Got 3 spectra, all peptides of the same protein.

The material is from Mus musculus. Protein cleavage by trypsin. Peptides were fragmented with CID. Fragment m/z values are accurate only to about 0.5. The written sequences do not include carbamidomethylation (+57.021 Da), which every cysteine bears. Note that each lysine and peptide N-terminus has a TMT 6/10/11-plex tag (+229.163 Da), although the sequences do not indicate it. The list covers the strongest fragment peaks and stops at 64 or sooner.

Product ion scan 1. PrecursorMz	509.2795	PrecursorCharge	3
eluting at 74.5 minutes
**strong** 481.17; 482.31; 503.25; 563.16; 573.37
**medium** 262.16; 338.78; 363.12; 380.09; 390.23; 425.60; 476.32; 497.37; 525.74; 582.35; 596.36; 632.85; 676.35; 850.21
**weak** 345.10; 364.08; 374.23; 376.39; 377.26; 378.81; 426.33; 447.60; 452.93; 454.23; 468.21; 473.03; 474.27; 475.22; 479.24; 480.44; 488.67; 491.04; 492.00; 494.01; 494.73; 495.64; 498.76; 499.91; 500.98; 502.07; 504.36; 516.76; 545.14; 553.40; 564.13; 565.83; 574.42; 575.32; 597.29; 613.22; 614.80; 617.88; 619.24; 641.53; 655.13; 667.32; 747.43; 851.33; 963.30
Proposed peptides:
  EFICALSITSR	99%
Ions assigned:
ion	m/z
y2	262.16
y3	363.12
y4	476.32
y5	563.16
y6 2+	338.78
y7	747.43
y7 2+	374.23
y8 2+	454.23
b3	619.24
b4 2+	390.23
b5	850.21
b5 2+	425.60
b6 2+	482.31
b7 2+	525.74
b8 2+	582.35
b9 2+	632.85
y3-H2O	345.10
b8-H2O 2+	573.37
b10-H2O 2+	667.32
y6 or b10 2+	676.35
parent-H2O 3+	503.25
y3 isotope	364.08
y5 isotope	564.13
b5 isotope	851.33

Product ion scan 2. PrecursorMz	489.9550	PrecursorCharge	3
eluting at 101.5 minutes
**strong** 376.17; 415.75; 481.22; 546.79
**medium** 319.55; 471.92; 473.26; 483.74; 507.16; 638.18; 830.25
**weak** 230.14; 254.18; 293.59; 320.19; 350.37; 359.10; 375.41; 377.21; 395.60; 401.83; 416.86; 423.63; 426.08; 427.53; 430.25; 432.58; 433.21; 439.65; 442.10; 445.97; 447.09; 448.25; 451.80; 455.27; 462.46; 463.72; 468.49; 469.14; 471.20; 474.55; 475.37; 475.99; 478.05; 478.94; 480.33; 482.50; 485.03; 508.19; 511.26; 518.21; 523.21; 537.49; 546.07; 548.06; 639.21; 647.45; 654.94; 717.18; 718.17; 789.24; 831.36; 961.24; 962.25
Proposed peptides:
  MVGTVIMMK	95%
Ions assigned:
ion	m/z
y1	376.17
y2	507.16
y2 2+	254.18
y3	638.18
y3 2+	319.55
b5	717.18
b6	830.25
b6 2+	415.75
b7 2+	481.22
b8 2+	546.79
b2-H2O	442.10
parent-H2O 3+	483.74
y1 isotope	377.21
y2 isotope	508.19
y3 isotope	639.21
b5 isotope	718.17
b6 isotope	831.36

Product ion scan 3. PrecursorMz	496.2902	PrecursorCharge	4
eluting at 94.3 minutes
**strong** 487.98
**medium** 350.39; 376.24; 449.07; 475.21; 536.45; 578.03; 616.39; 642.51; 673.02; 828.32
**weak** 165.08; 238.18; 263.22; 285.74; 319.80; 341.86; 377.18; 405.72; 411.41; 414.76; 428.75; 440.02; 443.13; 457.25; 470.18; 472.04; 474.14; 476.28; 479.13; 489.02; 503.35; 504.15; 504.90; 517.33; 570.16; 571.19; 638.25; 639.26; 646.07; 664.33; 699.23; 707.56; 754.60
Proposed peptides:
  LNLEEFQQLYVK	99%
Ions assigned:
ion	m/z
y1	376.24
y2	475.21
y2 2+	238.18
y3	638.25
y3 2+	319.80
y7 2+	578.03
y8 2+	642.51
b3	570.16
b4	699.23
b4 2+	350.39
b5	828.32
b5 2+	414.76
b6 2+	487.98
b8 2+	616.39
b9 2+	673.02
b10 2+ or y10-H2O 2+	754.60
y1 isotope	377.18
y2 isotope	476.28
b3 isotope	571.19
y3 isotope	639.26

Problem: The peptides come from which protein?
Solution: Visinin-like protein 1 (Vsnl1, P62761).

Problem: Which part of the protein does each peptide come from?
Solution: LNLEEFQQLYVK (43-54), EFICALSITSR (84-94), MVGTVIMMK (131-139).

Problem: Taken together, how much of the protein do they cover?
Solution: The peptides include 32 of the 191 residues of the protein (17%).